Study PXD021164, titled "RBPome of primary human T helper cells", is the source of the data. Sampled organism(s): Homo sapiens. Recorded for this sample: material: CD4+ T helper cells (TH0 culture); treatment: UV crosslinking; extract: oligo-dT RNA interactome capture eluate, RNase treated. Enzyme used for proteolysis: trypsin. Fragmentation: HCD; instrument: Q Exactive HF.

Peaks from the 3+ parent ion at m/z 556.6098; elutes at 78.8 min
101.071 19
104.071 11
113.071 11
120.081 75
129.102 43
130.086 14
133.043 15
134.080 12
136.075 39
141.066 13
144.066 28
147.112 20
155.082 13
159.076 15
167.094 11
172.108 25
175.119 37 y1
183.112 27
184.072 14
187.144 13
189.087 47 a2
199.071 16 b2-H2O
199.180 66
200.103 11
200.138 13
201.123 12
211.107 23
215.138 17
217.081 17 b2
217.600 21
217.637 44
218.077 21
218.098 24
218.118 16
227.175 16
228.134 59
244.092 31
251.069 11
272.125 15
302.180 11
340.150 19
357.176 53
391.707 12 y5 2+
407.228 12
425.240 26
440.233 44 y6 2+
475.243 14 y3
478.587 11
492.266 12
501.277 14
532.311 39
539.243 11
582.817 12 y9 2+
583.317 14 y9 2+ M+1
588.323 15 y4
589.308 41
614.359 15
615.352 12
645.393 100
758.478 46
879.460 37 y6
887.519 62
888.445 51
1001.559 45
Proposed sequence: DTGTEALTPH(cam)IWNR
Estimated probability: 90%
Could also be: nothing close
Modified residues: carbamidomethylation on H10
Elemental formula: C72H110N22O24
Precursor error: +0.7 ppm
Share of listed intensity explained: 16%
Bonds covered: 7 of 13
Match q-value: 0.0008
Taxon: Homo sapiens
Neutral mass: 1666.808 Da